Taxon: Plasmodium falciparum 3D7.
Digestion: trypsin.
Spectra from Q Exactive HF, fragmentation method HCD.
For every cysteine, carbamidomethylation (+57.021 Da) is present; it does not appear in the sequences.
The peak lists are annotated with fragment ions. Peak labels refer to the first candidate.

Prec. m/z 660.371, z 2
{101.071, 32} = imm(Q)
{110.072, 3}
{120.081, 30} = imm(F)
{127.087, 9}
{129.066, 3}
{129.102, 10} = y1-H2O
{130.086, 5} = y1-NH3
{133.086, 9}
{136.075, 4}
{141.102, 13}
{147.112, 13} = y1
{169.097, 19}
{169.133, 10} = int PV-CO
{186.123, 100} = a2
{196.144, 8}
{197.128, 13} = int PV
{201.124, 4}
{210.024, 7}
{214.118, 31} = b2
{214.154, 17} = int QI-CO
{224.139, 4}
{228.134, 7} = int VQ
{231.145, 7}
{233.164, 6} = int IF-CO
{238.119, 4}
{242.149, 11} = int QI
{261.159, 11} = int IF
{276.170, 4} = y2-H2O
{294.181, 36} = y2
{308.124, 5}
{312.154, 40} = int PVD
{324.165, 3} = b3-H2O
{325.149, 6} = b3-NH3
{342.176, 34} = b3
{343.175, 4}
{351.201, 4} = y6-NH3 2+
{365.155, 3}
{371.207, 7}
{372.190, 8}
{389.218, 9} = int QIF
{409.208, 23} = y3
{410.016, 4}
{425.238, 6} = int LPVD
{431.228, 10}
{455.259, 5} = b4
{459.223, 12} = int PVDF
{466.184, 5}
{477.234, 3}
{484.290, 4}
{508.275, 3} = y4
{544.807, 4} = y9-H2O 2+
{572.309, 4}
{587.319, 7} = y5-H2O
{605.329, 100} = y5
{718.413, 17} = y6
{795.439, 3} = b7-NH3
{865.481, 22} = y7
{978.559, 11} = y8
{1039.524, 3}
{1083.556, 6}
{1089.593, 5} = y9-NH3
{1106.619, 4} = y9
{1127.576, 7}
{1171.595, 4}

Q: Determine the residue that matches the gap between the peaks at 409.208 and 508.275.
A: The gap comes to 99.067. The residue that fits is valine (V), residue mass 99.068.

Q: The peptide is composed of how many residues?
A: It contains 11 residues.

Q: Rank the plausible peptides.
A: NVQIFLPVDFK
Reliability: near certain, 99%
Other contenders: none

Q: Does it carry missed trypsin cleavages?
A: No site was missed.

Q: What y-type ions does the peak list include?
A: y1, y2, y3, y4, y5, y6, y7, y8 and y9.

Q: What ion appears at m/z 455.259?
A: The signal at m/z 455.259 is annotated b4: the first 4 residues (NVQI), charge 1+.